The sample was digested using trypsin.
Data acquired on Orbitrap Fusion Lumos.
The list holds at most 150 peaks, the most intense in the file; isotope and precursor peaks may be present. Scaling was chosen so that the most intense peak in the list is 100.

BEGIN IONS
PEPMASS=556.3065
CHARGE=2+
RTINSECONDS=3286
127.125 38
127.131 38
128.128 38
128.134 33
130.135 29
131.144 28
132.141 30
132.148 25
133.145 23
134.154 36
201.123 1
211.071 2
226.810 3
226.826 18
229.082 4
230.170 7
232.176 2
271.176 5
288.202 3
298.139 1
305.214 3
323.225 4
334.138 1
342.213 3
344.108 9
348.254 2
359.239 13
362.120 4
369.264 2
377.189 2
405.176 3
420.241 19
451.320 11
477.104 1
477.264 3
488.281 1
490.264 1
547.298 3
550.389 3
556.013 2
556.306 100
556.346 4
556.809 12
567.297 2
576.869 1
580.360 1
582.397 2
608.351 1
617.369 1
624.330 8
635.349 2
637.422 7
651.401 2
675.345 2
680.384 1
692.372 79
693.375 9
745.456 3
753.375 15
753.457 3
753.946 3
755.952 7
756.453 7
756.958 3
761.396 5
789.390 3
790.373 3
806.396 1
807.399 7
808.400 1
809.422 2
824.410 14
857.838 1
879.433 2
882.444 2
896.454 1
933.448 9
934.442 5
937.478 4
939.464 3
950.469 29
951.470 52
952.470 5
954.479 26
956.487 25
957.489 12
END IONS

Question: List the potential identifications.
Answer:
1. (+304.21)-N(+0.98)GFEALR (high)

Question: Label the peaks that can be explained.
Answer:
m/z 288.202: y2
m/z 359.239: y3
m/z 488.281: y4
m/z 635.349: y5
m/z 692.372: y6
m/z 420.241: b1
m/z 477.264: b2
m/z 624.330: b3
m/z 753.375: b4
m/z 824.410: b5
m/z 271.176: y2-NH3
m/z 342.213: y3-NH3
m/z 675.345: y6-NH3
m/z 806.396: b5-H2O
m/z 547.298: precursor-H2O²⁺
m/z 556.306: precursor²⁺
m/z 334.138: int. GFE
m/z 405.176: int. GFEA
m/z 305.214: tag ion
m/z 127.125: tag reporter
m/z 127.131: tag reporter
m/z 128.128: tag reporter
m/z 128.134: tag reporter
m/z 130.135: tag reporter
m/z 131.144: tag reporter
m/z 132.141: tag reporter
m/z 132.148: tag reporter
m/z 133.145: tag reporter
m/z 134.154: tag reporter
m/z 556.809: precursor²⁺ M+1
m/z 693.375: y6 M+1